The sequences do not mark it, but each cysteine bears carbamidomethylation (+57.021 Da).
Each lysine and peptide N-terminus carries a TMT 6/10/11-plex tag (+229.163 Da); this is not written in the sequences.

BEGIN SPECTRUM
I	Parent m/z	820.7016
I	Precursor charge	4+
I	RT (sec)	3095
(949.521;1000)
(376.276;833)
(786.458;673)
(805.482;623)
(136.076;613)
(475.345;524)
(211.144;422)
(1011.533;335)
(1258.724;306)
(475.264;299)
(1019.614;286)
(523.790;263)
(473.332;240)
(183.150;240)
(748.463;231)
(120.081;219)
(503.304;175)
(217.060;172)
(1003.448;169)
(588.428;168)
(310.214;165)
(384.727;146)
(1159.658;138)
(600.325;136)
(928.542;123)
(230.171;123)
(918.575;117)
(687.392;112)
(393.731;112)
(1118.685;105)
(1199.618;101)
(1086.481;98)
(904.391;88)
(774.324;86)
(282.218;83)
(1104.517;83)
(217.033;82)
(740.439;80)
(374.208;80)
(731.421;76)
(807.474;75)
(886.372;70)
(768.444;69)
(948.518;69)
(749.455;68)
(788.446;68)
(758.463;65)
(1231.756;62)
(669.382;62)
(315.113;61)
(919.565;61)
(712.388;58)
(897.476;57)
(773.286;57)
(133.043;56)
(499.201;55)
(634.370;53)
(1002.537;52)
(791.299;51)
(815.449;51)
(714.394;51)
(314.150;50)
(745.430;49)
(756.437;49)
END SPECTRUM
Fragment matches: b7 = 949.52 | y1 = 376.28 | b6 = 786.46 | y5 = 805.48 | immonium Y = 136.08 | y2 = 475.35 | PL internal = 211.14 | y18^2 = 1011.53 | b10 = 1258.72 | y7 = 1019.61 | PL-28 internal = 183.15 | y4 = 748.46 | b3 = 503.30 | y3 = 588.43 | PLV internal = 310.21 | b9 = 1159.66 | cleaved tag = 230.17 | y6 = 918.58 | b5 = 687.39 | y8 = 1118.69 | YPL internal = 374.21 | b6-18 = 768.44 | a6 = 758.46 | y9 = 1231.76 | b5-18 = 669.38 | PGC internal = 315.11 | immonium C(cam) = 133.04 | y18-18^2 = 1002.54
Call: TTAPSVYPLVPGCSGTSGSLVTLGCLVK (0.55); alternatively TTAPSVYPLVPVCGGTTGSSVTLGCLVK (0.40)
The evidence is split between these peptides.

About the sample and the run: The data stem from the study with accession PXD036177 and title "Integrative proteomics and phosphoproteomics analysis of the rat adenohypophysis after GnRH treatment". The sample material stems from Rattus norvegicus. Recorded for this sample: material: adenohypophysis; multiplexed conditions: negative control and GnRH (gonadorelin) treated. Digestion was done with trypsin. How were the spectra acquired? On Q Exactive HF, using HCD.